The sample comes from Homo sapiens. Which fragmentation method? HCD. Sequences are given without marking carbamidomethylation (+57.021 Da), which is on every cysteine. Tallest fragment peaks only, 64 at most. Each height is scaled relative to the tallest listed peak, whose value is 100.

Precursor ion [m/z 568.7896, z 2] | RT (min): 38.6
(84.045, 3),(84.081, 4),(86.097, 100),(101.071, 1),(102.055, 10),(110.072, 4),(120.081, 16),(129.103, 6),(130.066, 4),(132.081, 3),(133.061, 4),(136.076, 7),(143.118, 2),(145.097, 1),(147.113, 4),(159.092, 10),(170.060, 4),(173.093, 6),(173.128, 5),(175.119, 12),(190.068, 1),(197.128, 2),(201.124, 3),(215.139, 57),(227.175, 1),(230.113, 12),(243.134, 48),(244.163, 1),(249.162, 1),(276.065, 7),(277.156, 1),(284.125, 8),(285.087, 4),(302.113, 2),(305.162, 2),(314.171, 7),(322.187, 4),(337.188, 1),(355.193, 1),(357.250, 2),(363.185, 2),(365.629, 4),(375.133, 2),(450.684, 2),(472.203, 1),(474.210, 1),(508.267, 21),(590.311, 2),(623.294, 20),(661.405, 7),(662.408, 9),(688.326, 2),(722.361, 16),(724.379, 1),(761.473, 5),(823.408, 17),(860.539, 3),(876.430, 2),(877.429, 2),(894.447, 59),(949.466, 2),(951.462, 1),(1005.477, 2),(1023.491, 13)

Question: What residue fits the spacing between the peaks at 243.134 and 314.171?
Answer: A residue mass of 71.037, that of alanine (A), matches the observed gap of 71.037.

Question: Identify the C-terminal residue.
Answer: R = arginine.

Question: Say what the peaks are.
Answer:
- y1 +R, 175.119
- y2 +F, 322.187
- y3 +W, 508.267
- y4 +D, 623.294
- y5 +V, 722.361
- y6 +T, 823.408
- y7 +A, 894.447
- y8 +E, 1023.491
- b2 +LE, 243.134
- b3 +A, 314.171
- y2-NH3, 305.162
- y7-H2O, 876.430
- y7-NH3, 877.429
- y8-H2O, 1005.477
- a2, 215.139
- int AT-CO, 145.097
- int AT, 173.093
- int TV-CO, 173.128
- int TV, 201.124
- int DW, 302.113
- immonium E-H2O, 84.045
- immonium L/I, 86.097
- immonium E, 102.055
- immonium F, 120.081
- immonium W, 159.092

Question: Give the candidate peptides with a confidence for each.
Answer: LEATVDWFR, probability 99%

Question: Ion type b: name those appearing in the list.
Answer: b2 and b3.

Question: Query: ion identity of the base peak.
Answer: m/z 86.097 is identified as immonium L/I, representing the immonium ion of leucine or isoleucine.

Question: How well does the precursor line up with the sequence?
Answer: The calculated value is m/z 568.7904, and the resulting error is -1.4 ppm.

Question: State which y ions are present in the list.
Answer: y1, y2, y3, y4, y5, y6, y7 and y8.